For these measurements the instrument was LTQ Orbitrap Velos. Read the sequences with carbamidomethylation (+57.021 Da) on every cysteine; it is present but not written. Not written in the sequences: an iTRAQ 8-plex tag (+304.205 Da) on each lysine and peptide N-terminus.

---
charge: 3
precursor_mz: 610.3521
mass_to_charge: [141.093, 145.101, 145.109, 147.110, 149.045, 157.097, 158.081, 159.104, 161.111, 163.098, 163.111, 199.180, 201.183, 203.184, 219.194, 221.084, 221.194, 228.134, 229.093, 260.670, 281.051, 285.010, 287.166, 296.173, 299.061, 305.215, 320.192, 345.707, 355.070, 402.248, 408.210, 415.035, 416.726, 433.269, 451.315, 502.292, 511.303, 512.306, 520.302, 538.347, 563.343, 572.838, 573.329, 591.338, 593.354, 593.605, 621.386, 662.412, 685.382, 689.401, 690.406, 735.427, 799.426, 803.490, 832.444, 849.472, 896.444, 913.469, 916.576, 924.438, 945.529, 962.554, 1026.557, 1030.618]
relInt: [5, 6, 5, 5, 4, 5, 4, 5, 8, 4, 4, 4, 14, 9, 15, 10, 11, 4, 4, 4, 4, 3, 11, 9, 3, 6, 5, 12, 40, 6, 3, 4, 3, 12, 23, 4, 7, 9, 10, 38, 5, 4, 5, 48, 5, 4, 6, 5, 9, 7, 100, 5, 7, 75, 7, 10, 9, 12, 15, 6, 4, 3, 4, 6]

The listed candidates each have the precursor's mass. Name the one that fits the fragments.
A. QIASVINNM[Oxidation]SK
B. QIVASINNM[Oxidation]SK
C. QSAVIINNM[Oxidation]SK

Which one? C, QSAVIINNM[Oxidation]SK.

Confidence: firm, 99%
What each peak is:
  228.134 internal-IN
  229.093 internal-NN
  260.670 y2-H2O²⁺
  305.215 cleaved tag
  433.269 b1
  451.315 y1
  502.292 b2-H2O
  520.302 b2
  538.347 y2
  563.343 a3
  573.329 b3-H2O
  591.338 b3
  621.386 y3-CH4SO
  662.412 a4
  685.382 y3
  690.406 b4
  735.427 y4-CH4SO
  799.426 y4
  803.490 b5
  849.472 y5-CH4SO
  896.444 y5-NH3
  913.469 y5
  916.576 b6
  962.554 y6-CH4SO
  1026.557 y6
  1030.618 b7